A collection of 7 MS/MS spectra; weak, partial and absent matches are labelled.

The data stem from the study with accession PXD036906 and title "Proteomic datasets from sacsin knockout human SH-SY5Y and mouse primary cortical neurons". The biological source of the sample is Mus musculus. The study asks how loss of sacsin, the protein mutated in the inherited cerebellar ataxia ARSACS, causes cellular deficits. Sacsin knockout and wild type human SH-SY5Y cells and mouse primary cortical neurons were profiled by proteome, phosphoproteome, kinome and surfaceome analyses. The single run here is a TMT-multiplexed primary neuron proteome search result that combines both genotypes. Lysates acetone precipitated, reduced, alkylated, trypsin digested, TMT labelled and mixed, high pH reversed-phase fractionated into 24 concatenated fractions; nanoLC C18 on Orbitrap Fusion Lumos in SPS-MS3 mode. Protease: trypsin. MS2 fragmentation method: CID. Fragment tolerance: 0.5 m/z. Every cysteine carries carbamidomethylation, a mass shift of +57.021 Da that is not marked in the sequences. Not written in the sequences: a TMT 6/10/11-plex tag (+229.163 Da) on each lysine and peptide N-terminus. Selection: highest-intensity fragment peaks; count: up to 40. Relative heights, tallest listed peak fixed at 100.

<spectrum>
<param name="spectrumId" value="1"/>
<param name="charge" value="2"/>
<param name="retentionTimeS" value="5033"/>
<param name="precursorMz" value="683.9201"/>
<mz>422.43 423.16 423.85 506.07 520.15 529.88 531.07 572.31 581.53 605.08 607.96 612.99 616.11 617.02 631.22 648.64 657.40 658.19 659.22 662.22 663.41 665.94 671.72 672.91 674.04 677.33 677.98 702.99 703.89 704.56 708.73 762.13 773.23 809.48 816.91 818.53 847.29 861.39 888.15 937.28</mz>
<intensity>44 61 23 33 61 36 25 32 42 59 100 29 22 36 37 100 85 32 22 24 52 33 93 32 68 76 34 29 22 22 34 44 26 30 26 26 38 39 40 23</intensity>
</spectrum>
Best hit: unidentified

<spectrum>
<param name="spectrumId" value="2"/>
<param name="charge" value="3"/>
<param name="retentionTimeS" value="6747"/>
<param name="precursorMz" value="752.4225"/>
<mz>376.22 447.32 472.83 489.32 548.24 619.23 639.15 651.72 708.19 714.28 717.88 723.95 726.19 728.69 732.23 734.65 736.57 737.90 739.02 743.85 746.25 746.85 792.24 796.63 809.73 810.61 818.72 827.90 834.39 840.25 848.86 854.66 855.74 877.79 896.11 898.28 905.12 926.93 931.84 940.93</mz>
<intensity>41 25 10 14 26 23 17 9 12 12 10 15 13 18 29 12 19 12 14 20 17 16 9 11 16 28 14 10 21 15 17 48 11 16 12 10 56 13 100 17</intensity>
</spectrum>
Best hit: VELLYNPAFCSLATAK
Probability correct: 75%
Alternative assignments: none of these (prob. 25%)
Fragment assignments: 905.12 [b14++], 854.66 [b13++], 376.22 [y1], 732.23 [y5], 548.24 [y3], 447.32 [y2], 619.23 [y4]

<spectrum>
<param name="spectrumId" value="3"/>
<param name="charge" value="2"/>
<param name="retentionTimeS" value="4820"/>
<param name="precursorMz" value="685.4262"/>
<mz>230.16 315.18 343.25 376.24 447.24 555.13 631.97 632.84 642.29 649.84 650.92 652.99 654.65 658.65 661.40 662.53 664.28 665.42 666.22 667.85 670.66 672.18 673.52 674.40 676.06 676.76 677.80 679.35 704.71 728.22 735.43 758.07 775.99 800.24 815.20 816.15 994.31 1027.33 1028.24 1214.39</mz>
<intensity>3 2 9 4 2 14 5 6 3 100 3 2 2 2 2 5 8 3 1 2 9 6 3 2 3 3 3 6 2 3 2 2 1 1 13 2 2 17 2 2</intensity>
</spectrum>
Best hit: LPDSPALAK
Probability correct: 60%
Alternative assignments: none of these (prob. 40%)
Fragment assignments: 1027.33 [y8], 555.13 [b3], 815.20 [y6], 343.25 [b1], 376.24 [y1], 642.29 [b4], 728.22 [y5], 1028.24 [y8 iso1], 994.31 [b8], 816.15 [y6 iso1]

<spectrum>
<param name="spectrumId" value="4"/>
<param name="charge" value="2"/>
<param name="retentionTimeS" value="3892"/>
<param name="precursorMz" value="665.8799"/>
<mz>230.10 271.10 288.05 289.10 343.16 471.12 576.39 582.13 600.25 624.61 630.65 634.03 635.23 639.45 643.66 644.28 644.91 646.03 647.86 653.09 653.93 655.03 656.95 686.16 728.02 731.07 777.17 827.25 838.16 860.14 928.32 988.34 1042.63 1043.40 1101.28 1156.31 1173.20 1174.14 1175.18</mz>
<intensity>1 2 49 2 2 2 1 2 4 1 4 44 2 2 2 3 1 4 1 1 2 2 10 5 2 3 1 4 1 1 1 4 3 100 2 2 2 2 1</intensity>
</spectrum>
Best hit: LQEQVTDLR
Probability correct: 95%
Matched intensity: 66%
Bond coverage: 8 of 8
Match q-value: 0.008
Order not shown by the fragments: none
Fragment assignments: 1043.40 [b7], 288.05 [y2], 656.95 [p-H2O++], 600.25 [b3], 988.34 [y8], 827.25 [b5], 731.07 [y6], 1156.31 [b8], 728.02 [b4], 471.12 [b2], 271.10 [y2-NH3], 343.16 [b1], 928.32 [b6]

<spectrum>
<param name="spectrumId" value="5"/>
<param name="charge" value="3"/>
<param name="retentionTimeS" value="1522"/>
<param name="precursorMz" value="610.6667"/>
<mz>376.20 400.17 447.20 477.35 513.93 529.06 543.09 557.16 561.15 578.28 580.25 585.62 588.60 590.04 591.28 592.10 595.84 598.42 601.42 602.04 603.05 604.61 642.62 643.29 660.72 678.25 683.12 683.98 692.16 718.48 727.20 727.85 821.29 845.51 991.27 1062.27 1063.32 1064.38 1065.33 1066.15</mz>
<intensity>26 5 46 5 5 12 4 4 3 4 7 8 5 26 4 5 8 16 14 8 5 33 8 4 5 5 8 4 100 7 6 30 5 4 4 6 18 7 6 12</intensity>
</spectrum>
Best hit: GAGGAGTGPGGGGSGGVAK
Probability correct: 90%
Matched intensity: 48%
Bond coverage: 3 of 18
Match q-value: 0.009
Order not shown by the fragments: G1-G12, G13-V17
Fragment assignments: 692.16 [b17++], 447.20 [y2], 604.61 [p-H2O+++], 727.85 [b18++ or y17-H2O++], 376.20 [y1], 513.93 [b12++]

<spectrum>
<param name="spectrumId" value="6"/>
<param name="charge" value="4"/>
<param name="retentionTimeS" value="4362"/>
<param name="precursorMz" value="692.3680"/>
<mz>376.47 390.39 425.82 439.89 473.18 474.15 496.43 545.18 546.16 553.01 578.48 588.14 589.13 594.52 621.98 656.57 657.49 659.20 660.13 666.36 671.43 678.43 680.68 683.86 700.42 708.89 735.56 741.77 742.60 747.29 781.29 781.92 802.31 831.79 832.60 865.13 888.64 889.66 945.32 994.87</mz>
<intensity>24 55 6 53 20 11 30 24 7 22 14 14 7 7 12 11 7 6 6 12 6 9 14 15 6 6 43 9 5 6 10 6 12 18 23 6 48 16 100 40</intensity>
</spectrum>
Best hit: TTIPHVLLTWRPAGMEEEVSDR
Probability correct: 85%
Alternative assignments: none of these (prob. 15%)
Matched intensity: 55%
Bond coverage: 6 of 21
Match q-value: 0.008
Order not shown by the fragments: T1-I3, P4-H5, W10-R22
Fragment assignments: 945.32 [y16++], 390.39 [b5++], 439.89 [b6++], 888.64 [y15++], 994.87 [y17++], 496.43 [b7++], 545.18 [b3], 553.01 [b8++], 831.79 [y14++], 781.29 [y13++], 741.77 [y19+++], 546.16 [b3 iso1]

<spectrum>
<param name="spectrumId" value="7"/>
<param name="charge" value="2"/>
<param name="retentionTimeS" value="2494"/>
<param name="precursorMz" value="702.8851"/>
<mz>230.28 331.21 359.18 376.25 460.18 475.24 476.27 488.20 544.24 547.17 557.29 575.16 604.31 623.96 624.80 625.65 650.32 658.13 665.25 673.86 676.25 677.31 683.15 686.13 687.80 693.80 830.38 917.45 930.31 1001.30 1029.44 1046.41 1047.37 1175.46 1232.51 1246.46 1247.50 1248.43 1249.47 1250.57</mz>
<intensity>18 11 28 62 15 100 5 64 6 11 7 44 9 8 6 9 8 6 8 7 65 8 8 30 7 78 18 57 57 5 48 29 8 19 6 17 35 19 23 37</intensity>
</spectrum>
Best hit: EESEPEVK
Probability correct: 85%
Alternative assignments: none of these (prob. 15%)
Matched intensity: 65%
Bond coverage: 6 of 7
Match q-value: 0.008
Order not shown by the fragments: E4-P5
Fragment assignments: 475.24 [y2], 693.80 [p-H2O++], 488.20 [b2], 376.25 [y1], 930.31 [b6], 917.45 [y6], 1029.44 [b7], 575.16 [b3], 1046.41 [y7], 359.18 [b1], 830.38 [y5], 460.18 [a2], 331.21 [a1], 547.17 [a3], 604.31 [y3], 1047.37 [y7 iso1], 557.29 [b3-H2O], 476.27 [y2 iso1]